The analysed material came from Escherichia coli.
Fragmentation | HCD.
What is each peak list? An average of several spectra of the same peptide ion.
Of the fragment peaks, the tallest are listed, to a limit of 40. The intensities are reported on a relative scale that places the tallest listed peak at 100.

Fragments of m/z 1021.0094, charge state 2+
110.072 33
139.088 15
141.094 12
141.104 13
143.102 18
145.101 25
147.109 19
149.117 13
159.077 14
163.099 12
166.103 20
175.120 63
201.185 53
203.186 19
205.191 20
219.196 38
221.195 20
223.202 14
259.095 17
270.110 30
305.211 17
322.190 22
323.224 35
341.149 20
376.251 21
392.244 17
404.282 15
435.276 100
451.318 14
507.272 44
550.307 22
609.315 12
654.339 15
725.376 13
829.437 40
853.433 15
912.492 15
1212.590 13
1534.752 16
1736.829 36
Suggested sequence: [iTRAQ8plex]-SDFAQMLDAHAN[Deamidated]FLR
Probability correct: 0.99
Modifications: an iTRAQ 8-plex tag on the N-terminus and deamidation on N12
Molecular formula: C83[13C]7H137N24[15N]O27S
Monoisotopic mass: 2040.0042 Da
Share of listed intensity explained: 46%
Residues the ladder does not order: M6-D8, A9-A11, F13-L14
Fragment annotation:
175.12: y1
435.28: y3
550.31: y4
829.44: y7
1534.75: y13
392.24: b1
507.27: b2
654.34: b3
725.38: b4
853.43: b5
1212.59: b8
1736.83: b13-17
110.07: imm(H)
305.21: whole tag